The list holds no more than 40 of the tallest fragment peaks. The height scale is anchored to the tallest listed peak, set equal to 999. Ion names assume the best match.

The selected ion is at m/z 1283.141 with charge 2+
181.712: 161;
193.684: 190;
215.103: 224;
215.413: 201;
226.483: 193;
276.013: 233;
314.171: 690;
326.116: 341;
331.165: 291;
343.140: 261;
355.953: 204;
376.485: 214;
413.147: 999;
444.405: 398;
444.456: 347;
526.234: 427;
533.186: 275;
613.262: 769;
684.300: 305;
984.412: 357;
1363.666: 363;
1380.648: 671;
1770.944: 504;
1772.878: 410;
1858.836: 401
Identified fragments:
- 326.116: y2
- 413.147: y3
- 526.234: y4
- 613.262: y5
- 684.300: y6
- 984.412: y9
- 1380.648: y13
- 215.103: b2
- 314.171: b3
- 1772.878: y17-H2O
- 331.165: TQT internal
Interpretation: DVVMTQTPLSLPVSLGDQASISC[Trioxidation]R
Conf.: possible, 40%

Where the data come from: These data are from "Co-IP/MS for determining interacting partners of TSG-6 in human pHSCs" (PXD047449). Origin (species): Homo sapiens. Experimental condition: material: primary hepatic stellate cells; treatment: vehicle (PBS); time: 1 h; extract: anti-His tag co-immunoprecipitation. Peptides were generated by digestion with trypsin. Instrument used: Orbitrap Fusion. Fragmentation used: HCD.